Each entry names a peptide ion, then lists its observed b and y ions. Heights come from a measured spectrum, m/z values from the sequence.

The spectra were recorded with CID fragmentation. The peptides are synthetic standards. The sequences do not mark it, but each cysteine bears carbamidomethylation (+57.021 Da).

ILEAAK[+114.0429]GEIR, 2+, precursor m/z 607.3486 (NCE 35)
(175.119, 6) [y1] (227.175, 18) [b2] (288.203, 10) [y2]
(356.218, 13) [b3] (358.706, 5) [y5++] (370.719, 6) [b6++]
(394.225, 3) [y6++] (399.229, 3) [b7++] (417.246, 6) [y3]
(427.255, 9) [b4] (429.743, 7) [y7++] (474.267, 39) [y4]
(494.265, 83) [y8++] (498.292, 13) [b5] (520.293, 7) [b9++]
(550.807, 100) [y9++] (716.405, 28) [y5] (740.430, 24) [b6]
(787.442, 23) [y6] (797.452, 5) [b7] (858.479, 29) [y7]
(926.494, 10) [b8] (987.522, 41) [y8] (1039.578, 14) [b9]
(1100.606, 2) [y9]

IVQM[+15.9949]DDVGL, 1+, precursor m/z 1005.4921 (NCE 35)
(488.254, 4) [b4] (603.281, 6) [b5] (665.281, 4) [y6]
(718.308, 18) [b6] (793.340, 20) [y7] (817.376, 100) [b7]
(874.398, 26) [b8] (892.408, 1) [y8]

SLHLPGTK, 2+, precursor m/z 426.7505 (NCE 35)
(147.113, 1) [y1] (201.123, 3) [b2] (326.692, 100) [y6++]
(338.182, 14) [b3] (383.235, 5) [y7++] (402.235, 18) [y4]
(451.266, 7) [b4] (515.319, 19) [y5] (652.378, 18) [y6]
(706.388, 2) [b7]

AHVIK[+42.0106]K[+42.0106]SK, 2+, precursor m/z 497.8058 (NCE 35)
(147.113, 1) [y1] (209.103, 57) [b2] (234.145, 3) [y2]
(287.682, 3) [y4++] (308.172, 40) [b3] (344.224, 3) [y5++]
(404.250, 10) [y3] (421.256, 7) [b4] (424.753, 2) [b7++]
(462.287, 32) [y7++] (574.356, 22) [y4] (591.361, 7) [b5]
(687.440, 70) [y5] (761.467, 7) [b6] (786.508, 100) [y6]
(848.499, 6) [b7]

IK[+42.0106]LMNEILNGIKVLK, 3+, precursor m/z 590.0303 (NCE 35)
(199.144, 1) [b3++] (244.184, 1) [y4++] (260.197, 3) [y2]
(284.197, 12) [b2] (359.265, 2) [y3] (386.207, 3) [b6++]
(397.281, 6) [b3] (442.749, 5) [b7++] (442.800, 5) [y8++]
(487.360, 4) [y4] (499.291, 10) [b8++] (528.321, 3) [b4]
(563.863, 7) [y10++] (600.444, 2) [y5] (620.885, 4) [y11++]
(642.364, 3) [b5] (657.466, 7) [y6] (686.405, 21) [y12++]
(705.413, 1) [b12++] (742.947, 100) [y13++] (754.947, 8) [b13++]
(771.509, 26) [y7] (828.000, 25) [y14++] (884.593, 15) [y8]
(997.575, 2) [b8] (1281.724, 1) [b11]

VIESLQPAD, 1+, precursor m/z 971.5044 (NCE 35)
(302.135, 1) [y3] (342.202, 3) [b3] (429.234, 4) [b4]
(430.193, 7) [y4] (542.318, 23) [b5] (543.277, 2) [y5]
(630.309, 3) [y6] (670.377, 100) [b6] (759.352, 6) [y7]
(767.430, 7) [b7] (838.467, 53) [b8]

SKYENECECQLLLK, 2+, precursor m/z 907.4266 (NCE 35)
(260.197, 5) [y2] (373.281, 19) [y3] (379.198, 13) [b3]
(452.252, 1) [y7++] (486.365, 16) [y4] (508.240, 18) [b4]
(520.703, 1) [b8++] (532.267, 1) [y8++] (596.789, 3) [y9++]
(600.718, 2) [b9++] (614.424, 9) [y5] (622.283, 10) [b5]
(653.810, 4) [y10++] (664.748, 7) [b10++] (718.331, 2) [y11++]
(721.290, 20) [b11++] (751.326, 21) [b6] (774.454, 46) [y6]
(777.832, 15) [b12++] (799.863, 20) [y12++] (834.374, 10) [b13++]
(863.911, 17) [y13++] (911.356, 2) [b7] (1040.399, 17) [b8]
(1063.527, 100) [y8] (1192.570, 50) [y9] (1200.430, 9) [b9]
(1306.613, 81) [y10] (1328.488, 13) [b10] (1435.656, 55) [y11]
(1441.572, 32) [b11] (1554.656, 47) [b12] (1598.719, 65) [y12]
(1667.740, 26) [b13]

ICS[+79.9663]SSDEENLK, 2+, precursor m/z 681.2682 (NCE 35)
(260.197, 2) [y2] (274.122, 14) [b2] (374.240, 5) [y3]
(441.120, 2) [b3] (503.282, 7) [y4] (615.184, 3) [b5]
(624.726, 30) [y10++] (632.325, 100) [y5] (730.211, 4) [b6]
(747.352, 7) [y6] (834.384, 14) [y7] (921.416, 11) [y8]
(988.297, 2) [b8] (1088.414, 24) [y9] (1102.339, 2) [b9]
(1215.424, 3) [b10] (1248.445, 1) [y10]

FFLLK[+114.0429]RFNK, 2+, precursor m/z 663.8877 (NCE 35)
(261.156, 23) [y2] (282.666, 4) [y4++] (295.144, 51) [b2]
(403.735, 6) [y5++] (408.224, 41) [y3] (460.277, 27) [y6++]
(516.819, 100) [y7++] (521.312, 14) [b4] (533.813, 21) [b7++]
(564.325, 45) [y4] (590.353, 50) [y8++] (763.450, 22) [b5]
(806.463, 43) [y5] (919.551, 60) [b6] (1032.631, 41) [y7]
(1066.620, 21) [b7] (1179.700, 22) [y8] (1180.663, 32) [b8]

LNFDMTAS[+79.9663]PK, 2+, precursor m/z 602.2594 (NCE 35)
(228.134, 34) [b2] (244.166, 6) [y2] (292.128, 1) [y5++]
(357.648, 5) [y6++] (375.203, 12) [b3] (411.164, 23) [y3]
(415.162, 1) [y7++] (482.201, 10) [y4] (488.696, 9) [y8++]
(490.230, 14) [b4] (545.717, 18) [y9++] (583.249, 38) [y5]
(621.270, 5) [b5] (714.289, 26) [y6] (722.318, 4) [b6]
(793.355, 7) [b7] (829.316, 50) [y7] (960.353, 5) [b8]
(976.385, 100) [y8] (1057.406, 3) [b9] (1090.427, 8) [y9]

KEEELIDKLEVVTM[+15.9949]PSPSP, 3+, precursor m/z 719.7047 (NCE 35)
(300.155, 9) [y3] (484.240, 8) [y5] (614.327, 7) [b10++]
(629.314, 3) [b5] (631.276, 5) [y6] (650.844, 1) [y12++]
(663.861, 15) [b11++] (708.358, 2) [y13++] (713.395, 2) [b12++]
(732.323, 5) [y7] (742.398, 6) [b6] (763.919, 13) [b13++]
(764.900, 4) [y14++] (821.442, 1) [y15++] (831.392, 5) [y8]
(837.437, 31) [b14++] (857.425, 2) [b7] (885.963, 2) [y16++]
(929.479, 100) [b16++] (930.460, 34) [y9] (978.006, 9) [b17++]
(985.520, 1) [b8] (1015.006, 3) [y18++] (1021.522, 89) [b18++]